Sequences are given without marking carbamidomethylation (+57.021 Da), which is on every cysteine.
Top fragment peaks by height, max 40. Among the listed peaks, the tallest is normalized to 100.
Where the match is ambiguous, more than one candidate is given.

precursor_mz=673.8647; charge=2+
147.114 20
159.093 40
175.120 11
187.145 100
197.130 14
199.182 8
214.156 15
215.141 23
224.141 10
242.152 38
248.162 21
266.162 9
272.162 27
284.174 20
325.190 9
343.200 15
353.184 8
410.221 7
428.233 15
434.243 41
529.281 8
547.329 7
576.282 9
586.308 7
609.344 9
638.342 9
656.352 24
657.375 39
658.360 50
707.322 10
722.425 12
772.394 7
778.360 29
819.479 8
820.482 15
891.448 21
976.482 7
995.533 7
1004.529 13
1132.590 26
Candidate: TLGALIAMYEHK, high, 99%
Modified residues: none | Molecular formula: C61H99N15O17S | Cleavages seen: 9 of 11 | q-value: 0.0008
Annotation:
a2 187.145
internal LGA 242.152
y6 778.360
b3 272.162
y10 1132.590
b2 215.141
y7 891.448
y2 284.174
y1 147.114
b4 343.200
b2-H2O 197.130
y8 1004.529
y5 707.322
b4-H2O 325.190
y2-H2O 266.162
y4 576.282
y9-H2O++ 529.281

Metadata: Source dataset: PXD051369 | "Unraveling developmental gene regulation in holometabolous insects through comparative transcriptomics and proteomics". The sample was taken from Bombyx mori. Conditions of this sample: material: whole animal; time: egg, freshly laid (white); stage: egg. The proteins had been digested by trypsin. The instrument in this experiment was Orbitrap Exploris 480; ions were fragmented by HCD.